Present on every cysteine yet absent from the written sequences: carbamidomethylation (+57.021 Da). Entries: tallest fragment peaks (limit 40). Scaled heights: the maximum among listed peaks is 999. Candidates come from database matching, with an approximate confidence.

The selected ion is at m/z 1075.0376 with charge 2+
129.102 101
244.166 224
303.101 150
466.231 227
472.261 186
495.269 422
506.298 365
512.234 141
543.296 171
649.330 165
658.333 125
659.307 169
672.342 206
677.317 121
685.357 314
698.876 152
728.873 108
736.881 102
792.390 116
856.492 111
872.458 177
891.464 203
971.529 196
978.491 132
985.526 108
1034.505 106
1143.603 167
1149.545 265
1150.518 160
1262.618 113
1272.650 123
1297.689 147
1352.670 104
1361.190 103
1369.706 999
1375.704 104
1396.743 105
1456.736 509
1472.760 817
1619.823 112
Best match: LGTEEFPLIDQTFYPNHK
Estimated confidence: probable
Calculated monoisotopic mass: 2148.0528 Da | Error: +3.7 ppm | Share of listed intensity explained: 35% | Bonds covered: 8 of 17 | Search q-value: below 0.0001 | Protein's organism: Homo sapiens | Order taken from the database: L1-E5, Q11-F13, P15-K18
Peaks accounted for: 129.102 y1-H2O; 244.166 a3; 495.269 y4; 512.234 b5-H2O; 658.333 y5; 659.307 b6-H2O; 677.317 b6; 736.881 y12^2; 1034.505 y8; 1149.545 y9; 1262.618 y10; 1375.704 y11; 1472.760 y12; 1619.823 y13

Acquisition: The biological material was derived from Homo sapiens. Sample conditions: material: brain tissue; clinical group: idiopathic Parkinson's disease. Protease used: trypsin. Instrument: Q Exactive HF (fragmentation by HCD).